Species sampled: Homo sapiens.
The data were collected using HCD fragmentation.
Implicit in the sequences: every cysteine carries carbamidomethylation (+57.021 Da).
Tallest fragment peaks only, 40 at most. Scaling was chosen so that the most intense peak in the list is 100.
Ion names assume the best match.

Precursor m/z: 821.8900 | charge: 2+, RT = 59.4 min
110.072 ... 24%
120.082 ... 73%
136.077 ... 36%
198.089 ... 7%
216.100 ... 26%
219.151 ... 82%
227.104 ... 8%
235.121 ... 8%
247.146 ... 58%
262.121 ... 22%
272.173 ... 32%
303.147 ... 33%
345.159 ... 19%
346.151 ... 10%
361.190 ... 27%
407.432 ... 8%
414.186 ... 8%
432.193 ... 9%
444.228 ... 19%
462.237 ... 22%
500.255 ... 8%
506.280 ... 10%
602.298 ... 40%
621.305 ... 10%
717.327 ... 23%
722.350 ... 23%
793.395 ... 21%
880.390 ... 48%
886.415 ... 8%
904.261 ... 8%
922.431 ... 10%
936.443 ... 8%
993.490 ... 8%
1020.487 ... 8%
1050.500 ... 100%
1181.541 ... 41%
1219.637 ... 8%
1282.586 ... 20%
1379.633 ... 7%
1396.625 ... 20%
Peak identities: 110.072 = imm. H; 120.082 = imm. F; 136.077 = imm. Y; 198.089 = internal-NT-H2O; 216.100 = internal-NT; 219.151 = a(2); 247.146 = b(2); 262.121 = internal-FN; 303.147 = y(2); 361.190 = b(3); 432.193 = y(3); 444.228 = b(4)-H2O; 462.237 = b(4); 602.298 = y(5); 717.327 = y(6); 880.390 = y(7); 1050.500 = y(9); 1181.541 = y(10); 1282.586 = y(11); 1396.625 = y(12)
Candidate peptides:
1) VFNTMGLYDGIEHF (99%)
Theoretical neutral mass: 1641.7497 Da | Precursor mass error: +9.6 ppm | Share of listed intensity explained: 76% | Backbone bonds with an ion: 9 of 13 | Source protein: Melanoma-associated antigen B10 (MAGEB10, Q96LZ2) | Precursor neutral mass: 1641.765 Da | Order not shown by the fragments: V1-F2, G6-L7, G10-I11, H13-F14